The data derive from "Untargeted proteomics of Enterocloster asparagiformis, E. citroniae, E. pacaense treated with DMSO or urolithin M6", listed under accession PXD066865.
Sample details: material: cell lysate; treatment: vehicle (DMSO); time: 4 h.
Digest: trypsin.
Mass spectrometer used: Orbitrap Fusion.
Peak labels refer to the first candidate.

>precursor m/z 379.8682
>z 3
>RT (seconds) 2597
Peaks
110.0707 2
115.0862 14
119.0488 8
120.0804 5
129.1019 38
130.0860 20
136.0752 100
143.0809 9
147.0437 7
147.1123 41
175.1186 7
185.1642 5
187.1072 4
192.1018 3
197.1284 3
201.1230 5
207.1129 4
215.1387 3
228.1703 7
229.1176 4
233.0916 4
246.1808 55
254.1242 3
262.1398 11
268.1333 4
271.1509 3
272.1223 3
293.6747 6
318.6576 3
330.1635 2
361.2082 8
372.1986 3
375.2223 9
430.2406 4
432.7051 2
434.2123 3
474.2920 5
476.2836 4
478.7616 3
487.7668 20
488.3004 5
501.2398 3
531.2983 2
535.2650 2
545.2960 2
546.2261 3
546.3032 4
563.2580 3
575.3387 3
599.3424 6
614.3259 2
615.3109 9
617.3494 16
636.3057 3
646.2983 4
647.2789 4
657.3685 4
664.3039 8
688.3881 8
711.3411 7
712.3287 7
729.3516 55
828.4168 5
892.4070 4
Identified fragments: 147.1123 -> y1 +K, 246.1808 -> y2 +V, 361.2082 -> y3 +D, 474.2920 -> y4 +L, 575.3387 -> y5 +T, 487.7668 -> y8^2+ +NRE, 434.2123 -> b3 +YNR, 563.2580 -> b4 +E, 664.3039 -> b5 +T, 892.4070 -> b7 +LD, 129.1019 -> y1-H2O, 130.0860 -> y1-NH3, 228.1703 -> y2-H2O, 478.7616 -> y8-H2O^2+, 546.2261 -> b4-NH3, 646.2983 -> b5-H2O, 647.2789 -> b5-NH3, 535.2650 -> a4, 636.3057 -> a5, 197.1284 -> int TL-H2O, 201.1230 -> int LD-CO, 215.1387 -> int TL, 229.1176 -> int LD, 271.1509 -> int NR, 330.1635 -> int TLD, 501.2398 -> int NRET, 136.0752 -> imm. Y
Best hit: YNRETLDVK [secure, 99%]
Modifications: none
Elemental formula: C49H80N14O17
Calculated mass: 1136.5826 Da
Precursor mass error: +0.2 ppm
Matched intensity: 58%
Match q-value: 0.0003
Precursor neutral mass: 1136.583 Da